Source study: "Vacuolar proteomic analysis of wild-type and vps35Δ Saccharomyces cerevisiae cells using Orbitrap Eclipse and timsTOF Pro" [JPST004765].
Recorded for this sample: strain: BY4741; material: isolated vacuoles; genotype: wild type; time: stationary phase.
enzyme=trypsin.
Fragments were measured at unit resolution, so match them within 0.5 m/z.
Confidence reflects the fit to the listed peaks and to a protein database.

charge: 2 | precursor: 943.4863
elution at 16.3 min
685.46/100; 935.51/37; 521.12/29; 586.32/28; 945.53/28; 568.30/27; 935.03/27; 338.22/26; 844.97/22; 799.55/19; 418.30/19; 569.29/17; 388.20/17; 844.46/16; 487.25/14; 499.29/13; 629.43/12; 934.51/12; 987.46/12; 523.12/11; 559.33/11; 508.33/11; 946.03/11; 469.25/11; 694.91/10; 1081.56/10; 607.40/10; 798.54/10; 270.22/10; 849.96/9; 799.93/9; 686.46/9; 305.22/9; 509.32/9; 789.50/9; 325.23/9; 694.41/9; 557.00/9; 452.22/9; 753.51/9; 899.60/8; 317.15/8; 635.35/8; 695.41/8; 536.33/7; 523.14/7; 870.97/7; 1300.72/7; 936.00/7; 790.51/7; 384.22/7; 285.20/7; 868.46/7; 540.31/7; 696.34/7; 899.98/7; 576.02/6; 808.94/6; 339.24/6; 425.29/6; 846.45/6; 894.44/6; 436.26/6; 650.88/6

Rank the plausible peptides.
VVANDSPC(+57.02)GSTIGPILASK
Confidence in the match: confident, 99%

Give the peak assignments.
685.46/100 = y7; 935.51/37 = unassigned; 521.12/29 = unassigned; 586.32/28 = b6; 945.53/28 = unassigned; 568.30/27 = b6-18; 935.03/27 = unassigned; 338.22/26 = unassigned; 844.97/22 = unassigned; 799.55/19 = unassigned; 418.30/19 = y4; 569.29/17 = unassigned; 388.20/17 = unassigned; 844.46/16 = y17^2; 487.25/14 = unassigned; 499.29/13 = b5; 629.43/12 = unassigned; 934.51/12 = p-18^2; 987.46/12 = b10; 523.12/11 = unassigned; 559.33/11 = unassigned; 508.33/11 = unassigned; 946.03/11 = unassigned; 469.25/11 = unassigned; 694.91/10 = unassigned; 1081.56/10 = unassigned; 607.40/10 = unassigned; 798.54/10 = y8; 270.22/10 = b3; 849.96/9 = unassigned; 799.93/9 = unassigned; 686.46/9 = y7 M+1; 305.22/9 = y3; 509.32/9 = unassigned; 789.50/9 = unassigned; 325.23/9 = unassigned; 694.41/9 = y14^2; 557.00/9 = unassigned; 452.22/9 = unassigned; 753.51/9 = unassigned; 899.60/8 = y9; 317.15/8 = unassigned; 635.35/8 = unassigned; 695.41/8 = unassigned; 536.33/7 = unassigned; 523.14/7 = unassigned; 870.97/7 = unassigned; 1300.72/7 = y13; 936.00/7 = unassigned; 790.51/7 = unassigned; 384.22/7 = b4; 285.20/7 = unassigned; 868.46/7 = unassigned; 540.31/7 = unassigned; 696.34/7 = unassigned; 899.98/7 = unassigned; 576.02/6 = unassigned; 808.94/6 = y16^2; 339.24/6 = unassigned; 425.29/6 = unassigned; 846.45/6 = unassigned; 894.44/6 = unassigned; 436.26/6 = unassigned; 650.88/6 = y13^2